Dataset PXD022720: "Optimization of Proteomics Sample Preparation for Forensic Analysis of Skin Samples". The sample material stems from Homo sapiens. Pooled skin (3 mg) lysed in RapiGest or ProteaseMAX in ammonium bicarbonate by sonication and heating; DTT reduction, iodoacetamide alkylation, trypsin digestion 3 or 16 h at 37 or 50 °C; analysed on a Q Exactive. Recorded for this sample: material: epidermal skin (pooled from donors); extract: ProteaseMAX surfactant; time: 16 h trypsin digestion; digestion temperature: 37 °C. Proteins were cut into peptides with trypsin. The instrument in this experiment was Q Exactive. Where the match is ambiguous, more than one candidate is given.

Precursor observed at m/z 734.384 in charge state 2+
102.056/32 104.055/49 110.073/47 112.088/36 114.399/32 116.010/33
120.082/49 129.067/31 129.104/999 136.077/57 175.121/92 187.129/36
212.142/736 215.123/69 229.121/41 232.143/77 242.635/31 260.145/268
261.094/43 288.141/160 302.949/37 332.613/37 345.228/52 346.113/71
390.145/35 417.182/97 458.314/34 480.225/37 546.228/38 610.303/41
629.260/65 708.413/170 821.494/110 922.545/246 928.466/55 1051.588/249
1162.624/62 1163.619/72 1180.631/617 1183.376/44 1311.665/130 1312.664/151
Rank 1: (+57.02)-VMEETLSYLLGR (tentative); or VM(+57.02)EETLSYLLGR (doubtful)
Neutral mass: 1466.753 Da
Fragment annotation under the best match:
  102.056 Imm-E
  104.055 Imm-M
  112.088 Imm-R-NH3
  129.104 a1
  136.077 Imm-Y
  175.121 y1
  232.143 y2
  260.145 a2
  261.094 int ME
  288.141 b2
  345.228 y3
  417.182 b3
  458.314 y4
  546.228 b4
  629.260 b5-H2O
  708.413 y6
  821.494 y7
  922.545 y8
  1051.588 y9
  1162.624 y10-H2O
  1163.619 y10-NH3
  1180.631 y10
  1311.665 y11
  1312.664 y11 isotope